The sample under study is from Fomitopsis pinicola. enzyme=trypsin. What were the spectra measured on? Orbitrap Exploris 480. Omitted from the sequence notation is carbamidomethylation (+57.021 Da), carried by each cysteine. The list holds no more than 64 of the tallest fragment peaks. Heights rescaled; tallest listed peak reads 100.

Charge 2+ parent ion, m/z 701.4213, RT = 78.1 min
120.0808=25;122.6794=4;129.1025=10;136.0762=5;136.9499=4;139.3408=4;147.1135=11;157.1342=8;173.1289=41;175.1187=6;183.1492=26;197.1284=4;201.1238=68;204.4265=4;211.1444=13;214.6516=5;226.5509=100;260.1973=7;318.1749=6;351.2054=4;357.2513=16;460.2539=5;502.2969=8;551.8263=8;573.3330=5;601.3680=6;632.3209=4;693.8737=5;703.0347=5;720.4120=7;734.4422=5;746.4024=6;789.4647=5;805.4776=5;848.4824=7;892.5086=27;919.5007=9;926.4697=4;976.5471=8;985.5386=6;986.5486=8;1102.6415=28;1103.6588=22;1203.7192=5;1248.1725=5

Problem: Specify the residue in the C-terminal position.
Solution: K, that is, lysine.

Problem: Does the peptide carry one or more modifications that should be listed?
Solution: No, none to report.

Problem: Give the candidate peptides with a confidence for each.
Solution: TVVPISALYTPLK
Certainty: 99%
Also possible: n/a

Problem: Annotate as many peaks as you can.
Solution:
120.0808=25 n/a;122.6794=4 n/a;129.1025=10 y1-H2O;136.0762=5 imm(Y);136.9499=4 n/a;139.3408=4 n/a;147.1135=11 y1;157.1342=8 n/a;173.1289=41 a2;175.1187=6 n/a;183.1492=26 n/a;197.1284=4 n/a;201.1238=68 b2;204.4265=4 n/a;211.1444=13 n/a;214.6516=5 n/a;226.5509=100 n/a;260.1973=7 y2;318.1749=6 n/a;351.2054=4 n/a;357.2513=16 y3;460.2539=5 n/a;502.2969=8 n/a;551.8263=8 y10++;573.3330=5 n/a;601.3680=6 y11++;632.3209=4 n/a;693.8737=5 n/a;703.0347=5 n/a;720.4120=7 n/a;734.4422=5 y6;746.4024=6 n/a;789.4647=5 n/a;805.4776=5 y7;848.4824=7 n/a;892.5086=27 y8;919.5007=9 n/a;926.4697=4 n/a;976.5471=8 n/a;985.5386=6 n/a;986.5486=8 n/a;1102.6415=28 y10;1103.6588=22 n/a;1203.7192=5 n/a;1248.1725=5 n/a